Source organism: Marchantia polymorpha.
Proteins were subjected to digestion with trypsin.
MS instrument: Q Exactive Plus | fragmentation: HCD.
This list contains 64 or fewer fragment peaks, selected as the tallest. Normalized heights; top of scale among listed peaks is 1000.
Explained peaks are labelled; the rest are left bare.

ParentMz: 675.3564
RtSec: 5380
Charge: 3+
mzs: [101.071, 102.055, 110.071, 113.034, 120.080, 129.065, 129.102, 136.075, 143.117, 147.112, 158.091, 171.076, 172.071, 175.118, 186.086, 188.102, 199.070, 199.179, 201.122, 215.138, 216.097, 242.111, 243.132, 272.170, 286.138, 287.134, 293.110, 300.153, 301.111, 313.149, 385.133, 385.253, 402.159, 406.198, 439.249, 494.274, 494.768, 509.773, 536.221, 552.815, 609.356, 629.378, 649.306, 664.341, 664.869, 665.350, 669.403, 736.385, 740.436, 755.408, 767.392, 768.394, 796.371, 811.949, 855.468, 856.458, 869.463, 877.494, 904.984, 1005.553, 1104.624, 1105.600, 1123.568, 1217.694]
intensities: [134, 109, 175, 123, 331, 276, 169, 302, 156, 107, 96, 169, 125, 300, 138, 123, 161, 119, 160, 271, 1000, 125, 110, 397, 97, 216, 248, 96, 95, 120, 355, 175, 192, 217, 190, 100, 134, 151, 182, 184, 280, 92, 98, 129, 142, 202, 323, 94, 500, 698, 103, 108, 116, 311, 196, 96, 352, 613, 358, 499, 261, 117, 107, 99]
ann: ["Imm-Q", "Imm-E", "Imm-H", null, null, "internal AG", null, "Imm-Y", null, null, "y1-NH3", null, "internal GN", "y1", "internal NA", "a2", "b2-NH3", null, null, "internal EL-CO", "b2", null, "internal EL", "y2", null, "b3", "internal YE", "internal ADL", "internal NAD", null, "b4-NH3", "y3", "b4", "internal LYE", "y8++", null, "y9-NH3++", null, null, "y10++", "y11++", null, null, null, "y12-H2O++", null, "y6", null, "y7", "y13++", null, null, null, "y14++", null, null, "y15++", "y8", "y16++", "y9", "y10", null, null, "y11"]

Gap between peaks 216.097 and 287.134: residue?
Delta = 71.037; match: alanine (A) (residue mass 71.037).

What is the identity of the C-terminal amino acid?
Arginine [R].

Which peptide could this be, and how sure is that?
TNADLYELVQHAGNILPR
Estimated probability: 99%
Alternative assignments: none found

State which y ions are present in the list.
y1, y2, y3, y6, y7, y8, y9, y10, y11, y13, y14, y15 and y16.

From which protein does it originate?
Vacuolar protein sorting-associated protein 35 (Mp_3g20440, A0AAF6B2X3), residues 92 to 109.

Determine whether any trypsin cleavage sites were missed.
There are none.